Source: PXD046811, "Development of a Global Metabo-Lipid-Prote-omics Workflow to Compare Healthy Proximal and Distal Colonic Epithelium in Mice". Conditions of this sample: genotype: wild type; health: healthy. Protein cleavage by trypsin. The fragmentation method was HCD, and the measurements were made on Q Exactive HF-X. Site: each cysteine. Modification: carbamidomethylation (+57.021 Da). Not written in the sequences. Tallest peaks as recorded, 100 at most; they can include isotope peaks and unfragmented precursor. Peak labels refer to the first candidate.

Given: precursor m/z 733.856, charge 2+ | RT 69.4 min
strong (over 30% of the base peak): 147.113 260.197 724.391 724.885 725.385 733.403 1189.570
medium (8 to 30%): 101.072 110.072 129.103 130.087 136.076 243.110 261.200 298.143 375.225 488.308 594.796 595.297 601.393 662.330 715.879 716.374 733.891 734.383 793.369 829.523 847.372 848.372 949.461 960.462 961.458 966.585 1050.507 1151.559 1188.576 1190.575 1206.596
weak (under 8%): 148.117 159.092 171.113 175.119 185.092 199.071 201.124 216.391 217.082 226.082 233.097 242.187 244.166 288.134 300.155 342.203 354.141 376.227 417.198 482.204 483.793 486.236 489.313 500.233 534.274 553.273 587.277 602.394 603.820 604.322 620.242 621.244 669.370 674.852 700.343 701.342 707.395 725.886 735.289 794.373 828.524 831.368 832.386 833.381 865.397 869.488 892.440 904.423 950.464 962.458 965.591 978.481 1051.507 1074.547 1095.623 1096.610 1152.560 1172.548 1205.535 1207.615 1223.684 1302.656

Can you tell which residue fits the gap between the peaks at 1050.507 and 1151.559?
Gap: 101.052 | Match: threonine (T) | Residue mass: 101.048

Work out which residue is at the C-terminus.
Lysine, symbol K.

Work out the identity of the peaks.
147.11 y1 +K | 534.27 y5 | 662.33 y7 +GA | 793.37 y8 +M | 892.44 y9 +V | 949.46 y10 +G | 1050.51 y11 +T | 1151.56 y12 +T | 217.08 b2 +DT | 417.20 b4 +VT | 129.10 y1-H2O | 130.09 y1-NH3 | 201.12 y2-NH3 | 199.07 b2-H2O | 298.14 b3-H2O | 500.23 b5-H2O | 148.12 y1+i | 794.37 y8+i | 950.46 y10+i | 1051.51 y11+i | 1152.56 y12+i

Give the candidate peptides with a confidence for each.
DTVTTGVMGAANMAK - 0.99